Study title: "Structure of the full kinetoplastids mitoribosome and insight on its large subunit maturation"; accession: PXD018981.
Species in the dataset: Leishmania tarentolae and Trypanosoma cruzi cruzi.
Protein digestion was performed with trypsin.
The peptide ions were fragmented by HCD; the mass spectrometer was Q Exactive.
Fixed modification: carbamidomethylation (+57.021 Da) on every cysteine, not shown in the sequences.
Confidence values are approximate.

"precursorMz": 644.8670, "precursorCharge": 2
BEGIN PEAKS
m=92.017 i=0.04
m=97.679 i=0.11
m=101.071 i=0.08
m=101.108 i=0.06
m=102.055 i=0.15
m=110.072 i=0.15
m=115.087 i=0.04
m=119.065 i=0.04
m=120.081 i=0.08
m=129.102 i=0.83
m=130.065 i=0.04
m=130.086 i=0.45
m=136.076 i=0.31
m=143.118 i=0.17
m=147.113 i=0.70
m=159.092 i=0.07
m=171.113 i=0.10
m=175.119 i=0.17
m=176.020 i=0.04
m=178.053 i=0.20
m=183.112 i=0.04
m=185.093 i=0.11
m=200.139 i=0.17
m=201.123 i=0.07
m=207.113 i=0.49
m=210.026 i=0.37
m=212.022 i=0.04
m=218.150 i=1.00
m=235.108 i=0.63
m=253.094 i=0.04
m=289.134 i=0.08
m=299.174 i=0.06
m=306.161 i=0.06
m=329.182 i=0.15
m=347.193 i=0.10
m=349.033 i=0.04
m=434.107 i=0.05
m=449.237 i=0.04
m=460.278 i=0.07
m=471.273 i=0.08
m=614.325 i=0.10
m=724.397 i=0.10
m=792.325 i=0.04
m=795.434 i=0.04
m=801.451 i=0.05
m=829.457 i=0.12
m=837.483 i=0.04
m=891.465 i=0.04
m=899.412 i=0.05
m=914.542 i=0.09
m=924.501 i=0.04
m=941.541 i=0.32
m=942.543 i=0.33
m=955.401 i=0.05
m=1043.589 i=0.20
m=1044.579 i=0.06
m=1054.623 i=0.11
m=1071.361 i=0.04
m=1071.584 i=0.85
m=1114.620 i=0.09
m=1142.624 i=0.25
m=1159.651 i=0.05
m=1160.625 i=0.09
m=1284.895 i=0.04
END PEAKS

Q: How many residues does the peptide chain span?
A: 11 amino acid residues.

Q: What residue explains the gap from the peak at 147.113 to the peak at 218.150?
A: Peak-to-peak difference 71.037; matches alanine (A), residue mass 71.037.

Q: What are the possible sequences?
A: AYLPREVLEAK
Chance of being right: 99%

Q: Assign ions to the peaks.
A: 218.15 is y2, 1071.58 is b9, 129.10 is y1-H2O, 147.11 is y1, 235.11 is b2, 207.11 is a2, 130.09 is y1-NH3, 942.54 is b8, 941.54 is y8, 136.08 is Imm-Y, 1142.62 is b10, 1043.59 is a9, 200.14 is y2-H2O, 102.06 is Imm-E, 329.18 is y3-H2O, 829.46 is b7, 1054.62 is y9, 724.40 is internal PREVLE, 347.19 is y3, 1114.62 is a10, 914.54 is a8, 471.27 is y8^2+, 201.12 is y2-NH3, 460.28 is y4, 101.11 is Imm-K

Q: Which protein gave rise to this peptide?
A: Uncharacterized protein (LtaPh_3028900, A0A640KMF6, Leishmania tarentolae), residues 178 to 188.

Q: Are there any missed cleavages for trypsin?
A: Missed after R5; count 1.

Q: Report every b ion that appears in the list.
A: b2, b7, b8, b9 and b10.